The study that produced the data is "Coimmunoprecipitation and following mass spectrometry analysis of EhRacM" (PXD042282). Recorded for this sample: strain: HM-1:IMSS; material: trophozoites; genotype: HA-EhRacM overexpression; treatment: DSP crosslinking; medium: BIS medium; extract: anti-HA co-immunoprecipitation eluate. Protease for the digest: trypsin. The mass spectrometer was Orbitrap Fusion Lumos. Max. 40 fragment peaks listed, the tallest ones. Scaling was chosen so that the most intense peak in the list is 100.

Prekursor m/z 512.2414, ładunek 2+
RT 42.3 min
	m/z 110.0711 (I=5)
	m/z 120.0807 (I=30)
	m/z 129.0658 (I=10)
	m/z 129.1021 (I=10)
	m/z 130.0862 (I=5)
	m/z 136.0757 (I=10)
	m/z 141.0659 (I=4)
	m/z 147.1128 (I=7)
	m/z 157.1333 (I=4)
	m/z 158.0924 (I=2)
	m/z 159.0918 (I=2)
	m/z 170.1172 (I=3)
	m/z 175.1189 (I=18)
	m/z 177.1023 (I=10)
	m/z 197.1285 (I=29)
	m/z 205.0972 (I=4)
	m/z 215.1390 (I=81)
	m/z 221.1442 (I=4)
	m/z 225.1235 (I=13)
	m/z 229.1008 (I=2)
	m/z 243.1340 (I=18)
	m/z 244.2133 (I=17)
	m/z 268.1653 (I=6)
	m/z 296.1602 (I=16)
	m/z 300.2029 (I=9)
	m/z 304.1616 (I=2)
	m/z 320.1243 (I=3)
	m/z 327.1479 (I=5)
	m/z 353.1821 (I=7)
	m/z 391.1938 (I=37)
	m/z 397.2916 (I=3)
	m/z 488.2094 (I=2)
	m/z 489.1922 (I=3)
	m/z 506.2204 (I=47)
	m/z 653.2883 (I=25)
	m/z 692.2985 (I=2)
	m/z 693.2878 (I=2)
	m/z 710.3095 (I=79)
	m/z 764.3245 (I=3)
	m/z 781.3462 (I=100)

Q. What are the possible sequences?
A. ELAGFDSER [0.99]

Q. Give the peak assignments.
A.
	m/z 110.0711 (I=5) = unassigned
	m/z 120.0807 (I=30) = immonium F
	m/z 129.0658 (I=10) = int AG
	m/z 129.1021 (I=10) = unassigned
	m/z 130.0862 (I=5) = unassigned
	m/z 136.0757 (I=10) = unassigned
	m/z 141.0659 (I=4) = unassigned
	m/z 147.1128 (I=7) = unassigned
	m/z 157.1333 (I=4) = unassigned
	m/z 158.0924 (I=2) = y1-NH3+
	m/z 159.0918 (I=2) = unassigned
	m/z 170.1172 (I=3) = unassigned
	m/z 175.1189 (I=18) = y1+
	m/z 177.1023 (I=10) = int GF-CO
	m/z 197.1285 (I=29) = unassigned
	m/z 205.0972 (I=4) = int GF
	m/z 215.1390 (I=81) = a2+
	m/z 221.1442 (I=4) = unassigned
	m/z 225.1235 (I=13) = b2-H2O+
	m/z 229.1008 (I=2) = unassigned
	m/z 243.1340 (I=18) = b2+
	m/z 244.2133 (I=17) = unassigned
	m/z 268.1653 (I=6) = unassigned
	m/z 296.1602 (I=16) = b3-H2O+
	m/z 300.2029 (I=9) = unassigned
	m/z 304.1616 (I=2) = y2+
	m/z 320.1243 (I=3) = int GFD
	m/z 327.1479 (I=5) = y5++
	m/z 353.1821 (I=7) = b4-H2O+
	m/z 391.1938 (I=37) = y3+
	m/z 397.2916 (I=3) = unassigned
	m/z 488.2094 (I=2) = y4-H2O+
	m/z 489.1922 (I=3) = y4-NH3+
	m/z 506.2204 (I=47) = y4+
	m/z 653.2883 (I=25) = y5+
	m/z 692.2985 (I=2) = y6-H2O+
	m/z 693.2878 (I=2) = y6-NH3+
	m/z 710.3095 (I=79) = y6+
	m/z 764.3245 (I=3) = y7-NH3+
	m/z 781.3462 (I=100) = y7+

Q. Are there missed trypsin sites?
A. The peptide contains none.